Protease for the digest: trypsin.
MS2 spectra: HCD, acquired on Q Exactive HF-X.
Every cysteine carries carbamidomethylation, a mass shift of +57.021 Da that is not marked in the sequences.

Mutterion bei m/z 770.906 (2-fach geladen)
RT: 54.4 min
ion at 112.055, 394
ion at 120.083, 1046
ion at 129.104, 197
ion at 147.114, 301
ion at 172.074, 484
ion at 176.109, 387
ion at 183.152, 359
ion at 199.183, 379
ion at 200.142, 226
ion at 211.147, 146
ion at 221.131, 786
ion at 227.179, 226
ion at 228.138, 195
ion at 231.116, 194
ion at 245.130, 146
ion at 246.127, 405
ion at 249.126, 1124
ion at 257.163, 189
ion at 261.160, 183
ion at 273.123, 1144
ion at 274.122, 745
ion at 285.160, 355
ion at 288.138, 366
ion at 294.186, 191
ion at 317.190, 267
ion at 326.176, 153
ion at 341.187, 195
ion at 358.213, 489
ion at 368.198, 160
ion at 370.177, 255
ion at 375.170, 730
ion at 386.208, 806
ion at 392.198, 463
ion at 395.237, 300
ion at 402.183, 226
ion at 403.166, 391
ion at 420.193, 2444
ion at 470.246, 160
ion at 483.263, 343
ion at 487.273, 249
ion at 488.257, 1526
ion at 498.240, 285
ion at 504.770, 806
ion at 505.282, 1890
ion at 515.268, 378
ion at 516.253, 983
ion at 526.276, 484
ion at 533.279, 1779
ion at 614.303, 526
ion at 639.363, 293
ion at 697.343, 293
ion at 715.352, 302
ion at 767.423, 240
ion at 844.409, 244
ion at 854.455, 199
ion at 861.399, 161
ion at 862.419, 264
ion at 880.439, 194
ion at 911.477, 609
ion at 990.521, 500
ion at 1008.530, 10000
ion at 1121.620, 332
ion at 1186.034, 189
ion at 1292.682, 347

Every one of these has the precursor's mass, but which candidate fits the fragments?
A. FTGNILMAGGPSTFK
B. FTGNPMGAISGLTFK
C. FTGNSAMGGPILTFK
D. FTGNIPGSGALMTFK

D, peptide FTGNIPGSGALMTFK. Match counts for b and y ions: 10 for A, 7 for B, 7 for C and 15 for D.

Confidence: secure, 99%
Ion assignments:
mz,ion
120.083,imm(F)
129.104,y1-H2O+
147.114,y1+
172.074,int(GN)
183.152,int(IP-CO)
200.142,int(NI-CO)
211.147,int(IP)
221.131,a2+
228.138,int(NI)
231.116,b2-H2O+
249.126,b2+
273.123,int(TGN)
285.160,int(GNI)
288.138,b3-H2O+
294.186,y2+
370.177,int(PGSGA)
386.208,int(TGNI)
392.198,a4+
395.237,y3+
402.183,b4-H2O+
403.166,b4-NH3+
420.193,b4+
483.263,int(PGSGAL)
504.770,y10++
505.282,a5+
515.268,b5-H2O+
516.253,b5-NH3+
526.276,y4+
533.279,b5+
639.363,y5+
767.423,y7+
854.455,y8+
911.477,y9+
990.521,y10-H2O+
1008.530,y10+
1121.620,y11+
1292.682,y13+